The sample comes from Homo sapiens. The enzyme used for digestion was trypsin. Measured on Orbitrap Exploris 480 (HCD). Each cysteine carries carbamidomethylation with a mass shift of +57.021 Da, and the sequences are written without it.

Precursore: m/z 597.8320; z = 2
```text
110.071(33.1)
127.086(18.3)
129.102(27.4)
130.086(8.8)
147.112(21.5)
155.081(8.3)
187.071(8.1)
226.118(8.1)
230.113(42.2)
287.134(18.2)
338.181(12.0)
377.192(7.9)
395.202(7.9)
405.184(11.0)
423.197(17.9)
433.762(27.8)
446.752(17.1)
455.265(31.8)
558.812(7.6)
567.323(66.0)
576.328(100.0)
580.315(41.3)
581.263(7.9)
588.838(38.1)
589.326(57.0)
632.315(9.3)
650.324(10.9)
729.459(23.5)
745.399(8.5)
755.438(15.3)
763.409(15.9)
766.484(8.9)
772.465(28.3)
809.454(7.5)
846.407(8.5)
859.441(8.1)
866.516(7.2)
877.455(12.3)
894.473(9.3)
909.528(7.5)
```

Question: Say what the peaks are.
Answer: 147.112 (y1 +K) | 772.465 (y7) | 909.528 (y8 +H) | 455.265 (y8^2+) | 187.071 (b2 +EG) | 423.197 (b4 +VH) | 650.324 (b7 +GGL) | 763.409 (b8 +I) | 877.455 (b9 +N) | 129.102 (y1-18) | 130.086 (y1-17) | 755.438 (y7-17) | 446.752 (y8-17^2+) | 405.184 (b4-18) | 632.315 (b7-18) | 745.399 (b8-18) | 859.441 (b9-18) | 395.202 (a4) | 110.071 (Imm-H)

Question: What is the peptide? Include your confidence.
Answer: EGVHGGLINK[Carbamyl]K - 90%

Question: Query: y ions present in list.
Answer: y1, y7 and y8.

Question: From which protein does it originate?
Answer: Profilin-1 (PFN1, P07737), residues 117 to 127.

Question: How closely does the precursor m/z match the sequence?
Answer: Since the calculated m/z is 597.8331, the error works out to -1.9 ppm.